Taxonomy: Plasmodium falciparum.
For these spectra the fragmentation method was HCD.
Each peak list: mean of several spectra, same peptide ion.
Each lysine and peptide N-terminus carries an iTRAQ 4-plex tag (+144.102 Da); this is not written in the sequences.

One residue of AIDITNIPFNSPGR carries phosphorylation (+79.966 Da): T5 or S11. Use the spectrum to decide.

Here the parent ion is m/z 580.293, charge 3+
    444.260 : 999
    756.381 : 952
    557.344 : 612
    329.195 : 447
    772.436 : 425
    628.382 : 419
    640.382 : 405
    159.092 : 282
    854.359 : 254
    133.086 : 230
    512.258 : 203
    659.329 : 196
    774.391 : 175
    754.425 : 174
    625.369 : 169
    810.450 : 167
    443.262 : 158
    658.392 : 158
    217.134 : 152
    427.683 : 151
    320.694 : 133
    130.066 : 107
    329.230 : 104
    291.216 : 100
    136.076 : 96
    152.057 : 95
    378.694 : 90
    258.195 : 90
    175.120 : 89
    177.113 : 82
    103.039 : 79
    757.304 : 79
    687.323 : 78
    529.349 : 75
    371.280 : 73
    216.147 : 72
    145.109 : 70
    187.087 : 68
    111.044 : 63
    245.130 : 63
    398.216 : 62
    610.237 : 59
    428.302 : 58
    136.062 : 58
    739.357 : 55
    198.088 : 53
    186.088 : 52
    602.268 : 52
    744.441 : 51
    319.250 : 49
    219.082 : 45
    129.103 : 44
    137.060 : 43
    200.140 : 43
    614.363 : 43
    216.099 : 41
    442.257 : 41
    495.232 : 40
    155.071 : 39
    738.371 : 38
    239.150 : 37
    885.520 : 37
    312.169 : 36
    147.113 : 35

So it is S11: AIDITNIPFNS[+79.9663]PGR. Supporting ion data: b_5+ at 658.392, b_6+ at 772.436 and y_7+ at 854.359. Fit: S11, not T5.

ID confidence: very high
Marked peaks:
444.26	b_3+
756.38	y_7-H3PO4+
557.34	b_4+
329.20	y_3+
772.44	b_6+
640.38	b_5-H2O+
854.36	y_7+
512.26	y_5-H3PO4+
659.33	y_6-H3PO4+
754.43	b_6-H2O+
658.39	b_5+
217.13	int(PF-CO)
427.68	y_7++
329.23	b_2+
378.69	y_7-H3PO4++
175.12	y_1+
757.30	y_6+
529.35	a_4+
216.15	b_1+
145.11	intact tag
245.13	int(PF)
398.22	y_4-H3PO4+
610.24	y_5+
198.09	int(TN-H2O)
744.44	a_6+
216.10	int(TN)
885.52	b_7+
312.17	y_3-NH3+